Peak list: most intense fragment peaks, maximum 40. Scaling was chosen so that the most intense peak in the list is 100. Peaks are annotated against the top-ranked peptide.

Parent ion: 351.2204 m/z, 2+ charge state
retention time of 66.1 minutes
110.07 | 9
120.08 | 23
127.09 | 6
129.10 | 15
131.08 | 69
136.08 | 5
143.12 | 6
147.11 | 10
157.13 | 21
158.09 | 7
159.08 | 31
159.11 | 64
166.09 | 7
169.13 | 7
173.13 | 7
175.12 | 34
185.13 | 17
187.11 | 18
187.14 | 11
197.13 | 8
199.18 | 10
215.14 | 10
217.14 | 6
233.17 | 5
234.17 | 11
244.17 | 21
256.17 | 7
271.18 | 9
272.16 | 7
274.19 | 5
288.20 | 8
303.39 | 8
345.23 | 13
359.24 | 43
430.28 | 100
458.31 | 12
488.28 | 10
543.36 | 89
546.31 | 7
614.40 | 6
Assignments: 131.08 = a2; 157.13 = internal-AL-CO; 158.09 = y1-NH3; 159.08 = b2; 175.12 = y1; 185.13 = internal-AL; 244.17 = a3; 256.17 = internal-ALA; 271.18 = y2-NH3; 272.16 = b3; 288.20 = y2; 359.24 = y3; 430.28 = y4; 543.36 = y5; 614.40 = y6
Candidate: SALAALR
Match probability: 0.75
Alternatives: SALAAIR (0.20)
Measured neutral mass: 700.426 Da

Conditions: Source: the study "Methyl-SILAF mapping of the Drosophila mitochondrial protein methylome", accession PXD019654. Species: Drosophila melanogaster. The protease used was trypsin. Which fragmentation method? HCD.